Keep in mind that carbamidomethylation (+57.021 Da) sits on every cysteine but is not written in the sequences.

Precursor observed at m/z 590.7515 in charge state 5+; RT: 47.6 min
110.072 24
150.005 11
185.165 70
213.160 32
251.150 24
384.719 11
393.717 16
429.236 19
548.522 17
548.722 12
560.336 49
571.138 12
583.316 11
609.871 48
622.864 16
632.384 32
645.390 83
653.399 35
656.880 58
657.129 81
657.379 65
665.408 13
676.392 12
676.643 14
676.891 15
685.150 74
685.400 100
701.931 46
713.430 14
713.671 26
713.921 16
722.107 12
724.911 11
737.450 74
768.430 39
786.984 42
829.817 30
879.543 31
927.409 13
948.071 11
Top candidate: VILHGEHAVVHGKVALAVSLNLRTFLR - 0.99
Modifications: none | Formula: C135H225N41O33 | Monoisotopic mass: 2948.7188 Da | Explained intensity: 50% | Bond coverage: 13 of 26
Ion assignments:
110.072 imm. H
185.165 a2
213.160 b2
251.150 internal-LH
393.717 b7(2+)
429.236 b8(2+)
560.336 y9(2+)
609.871 y10(2+)
632.384 y17(3+)
645.390 y11(2+)
665.408 y18(3+)
701.931 y12(2+)
722.107 y20(3+)
737.450 y13(2+)
786.984 y14(2+)
829.817 y23(3+)
879.543 y16(2+)
948.071 y17(2+)

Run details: Sample origin: Homo sapiens. Protease for the digest: trypsin. Fragmentation type: HCD.